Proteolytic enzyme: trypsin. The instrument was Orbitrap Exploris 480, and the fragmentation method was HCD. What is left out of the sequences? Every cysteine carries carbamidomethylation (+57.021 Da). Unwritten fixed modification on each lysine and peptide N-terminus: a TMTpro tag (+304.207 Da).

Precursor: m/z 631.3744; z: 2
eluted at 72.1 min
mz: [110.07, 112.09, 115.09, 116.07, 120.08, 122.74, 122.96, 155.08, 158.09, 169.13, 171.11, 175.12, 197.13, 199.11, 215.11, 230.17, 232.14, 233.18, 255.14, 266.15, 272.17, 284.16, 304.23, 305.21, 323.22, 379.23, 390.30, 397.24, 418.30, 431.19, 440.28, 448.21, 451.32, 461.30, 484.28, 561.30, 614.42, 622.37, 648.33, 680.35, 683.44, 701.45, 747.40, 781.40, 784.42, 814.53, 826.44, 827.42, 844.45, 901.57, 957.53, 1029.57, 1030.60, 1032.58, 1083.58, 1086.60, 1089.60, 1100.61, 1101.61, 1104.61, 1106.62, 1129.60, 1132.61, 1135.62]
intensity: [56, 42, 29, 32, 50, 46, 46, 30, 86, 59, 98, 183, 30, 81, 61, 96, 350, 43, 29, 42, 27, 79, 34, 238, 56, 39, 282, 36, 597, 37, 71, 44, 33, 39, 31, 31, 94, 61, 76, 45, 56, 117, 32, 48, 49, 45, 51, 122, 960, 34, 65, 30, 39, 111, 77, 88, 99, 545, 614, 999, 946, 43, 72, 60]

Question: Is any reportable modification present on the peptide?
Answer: No, there is none to report.

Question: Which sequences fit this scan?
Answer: LPVSLSEGR 0.99

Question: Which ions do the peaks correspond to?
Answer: 175.12: y1 +R | 232.14: y2 +G | 448.21: y4 +SE | 561.30: y5 +L | 648.33: y6 +S | 747.40: y7 +V | 844.45: y8 +P | 418.30: b1 +L | 614.42: b3 +PV | 701.45: b4 +S | 814.53: b5 +L | 901.57: b6 +S | 1030.60: b7 +E | 158.09: y1-NH3 | 215.11: y2-NH3 | 431.19: y4-NH3 | 826.44: y8-H2O | 827.42: y8-NH3 | 683.44: b4-H2O | 390.30: a1 | 622.37: p-H2O^2+ | 266.15: PVS-H2O internal | 284.16: PVS internal | 397.24: PVSL internal | 484.28: PVSLS internal | 112.09: Imm-R-NH3 | 305.21: tag ion

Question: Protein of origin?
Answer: IgGFc-binding protein (FCGBP, Q9Y6R7), residues 559 to 567.

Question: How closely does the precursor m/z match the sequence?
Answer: The calculated m/z comes out at 631.3754, for an error of -1.6 ppm.

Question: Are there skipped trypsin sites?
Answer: No, none.

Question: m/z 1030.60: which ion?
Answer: The peak at m/z 1030.60 is assigned to b7, which represents the first 7 residues (LPVSLSE), charge 1+.